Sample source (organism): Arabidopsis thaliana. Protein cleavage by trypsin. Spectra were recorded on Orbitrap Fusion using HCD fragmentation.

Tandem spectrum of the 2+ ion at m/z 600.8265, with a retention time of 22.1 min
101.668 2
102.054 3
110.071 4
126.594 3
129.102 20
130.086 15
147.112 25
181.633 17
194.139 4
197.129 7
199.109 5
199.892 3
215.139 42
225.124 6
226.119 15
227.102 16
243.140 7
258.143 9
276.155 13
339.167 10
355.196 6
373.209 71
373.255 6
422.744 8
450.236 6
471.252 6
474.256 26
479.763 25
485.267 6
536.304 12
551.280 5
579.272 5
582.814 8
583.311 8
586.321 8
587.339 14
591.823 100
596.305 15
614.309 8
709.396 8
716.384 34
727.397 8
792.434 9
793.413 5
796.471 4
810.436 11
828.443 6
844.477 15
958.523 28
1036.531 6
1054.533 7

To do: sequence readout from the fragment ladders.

Taking the precursor at m/z 600.8265 with its charge of 2+, we get a neutral mass of 1199.638 Da.

y ladder, starting at 19.018 for water plus a proton, read from the C-terminus:
y1 147.112: +128.094 = K
y2 276.155: +129.043 = E
y3 373.209: +97.054 = P
y4 474.256: +101.047 = T
y5 587.339: +113.083 = L/I
y6 716.384: +129.045 = E
y7 844.477: +128.093 = K
y8 958.523: +114.046 = N
From the final y ion to the full peptide (MH+): 242.12 = maybe E + L/I, or K + N; order not shown

b series read N-terminus first; origin at a proton (1.007):
b(n) 485.267: +484.260 = a gap that this step does not resolve
b(n) 614.309: +129.042 = E
b(n) 727.397: +113.088 = L/I
b(n) 828.443: +101.046 = T
b(n) 1054.533: +226.090 = maybe E + P; order not shown
Difference between MH+ less water and the last b ion: 128.10 = K

Sequence with mass gaps: <242.12>NKELTPEK. L is written for L/I.

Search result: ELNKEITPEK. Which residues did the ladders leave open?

242.12: EL, 242.127 by calculation
Total: 1199.640 Da calculated, 1199.638 Da from the precursor.

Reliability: 0.99
Explained peaks:
102.054 → a1
129.102 → y1-H2O
130.086 → y1-NH3
147.112 → y1
199.109 → int. TP
215.139 → a2
225.124 → b2-H2O
227.102 → int. PE
258.143 → y2-H2O
276.155 → y2
339.167 → b3-H2O
355.196 → y3-H2O
373.209 → y3
422.744 → y7²⁺
471.252 → y8-NH3²⁺
474.256 → y4
479.763 → y8²⁺
485.267 → b4
536.304 → y9²⁺
586.321 → a5
587.339 → y5
591.823 → precursor-H2O²⁺
596.305 → b5-H2O
614.309 → b5
709.396 → b6-H2O
716.384 → y6
727.397 → b6
810.436 → b7-H2O
828.443 → b7
844.477 → y7
958.523 → y8
1036.531 → b9-H2O
1054.533 → b9